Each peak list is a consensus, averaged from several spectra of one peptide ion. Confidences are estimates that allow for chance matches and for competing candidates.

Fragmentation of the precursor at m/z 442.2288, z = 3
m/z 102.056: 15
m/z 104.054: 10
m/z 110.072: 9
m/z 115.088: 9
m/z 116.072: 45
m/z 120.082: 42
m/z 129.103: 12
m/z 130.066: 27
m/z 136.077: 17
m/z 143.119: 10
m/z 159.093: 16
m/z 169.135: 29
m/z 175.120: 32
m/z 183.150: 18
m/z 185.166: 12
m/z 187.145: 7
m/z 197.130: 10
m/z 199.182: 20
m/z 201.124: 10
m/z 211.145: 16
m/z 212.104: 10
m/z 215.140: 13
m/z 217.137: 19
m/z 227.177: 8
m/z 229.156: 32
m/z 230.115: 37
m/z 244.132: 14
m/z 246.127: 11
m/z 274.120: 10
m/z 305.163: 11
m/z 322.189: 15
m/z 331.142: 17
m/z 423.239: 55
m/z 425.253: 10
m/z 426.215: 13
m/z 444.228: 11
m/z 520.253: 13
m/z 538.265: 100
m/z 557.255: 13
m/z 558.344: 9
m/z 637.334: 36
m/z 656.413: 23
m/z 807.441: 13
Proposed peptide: LMSWGLVDTFR (99%)
Monoisotopic mass: 1323.6645 Da
Bond coverage: 6 of 10
Protein match: Exodeoxyribonuclease III (xthA, P09030)
Residues: 190-200
Protein's organism: Escherichia coli
Residues the ladder does not order: L1-W4, G5-L6
Annotated peaks: 538.265 -> y4, 423.239 -> y3, 120.082 -> imm. F, 637.334 -> y5, 175.120 -> y1, 217.137 -> a2, 331.142 -> int(SWG), 159.093 -> imm. W, 322.189 -> y2, 520.253 -> y4-H2O, 807.441 -> y7, 557.255 -> b5-H2O, 246.127 -> int(SW-CO), 444.228 -> int(SWGL), 305.163 -> y2-NH3, 274.120 -> int(SW), 104.054 -> imm. M

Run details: Sample source (organism): Escherichia coli. Peptides were fragmented with HCD.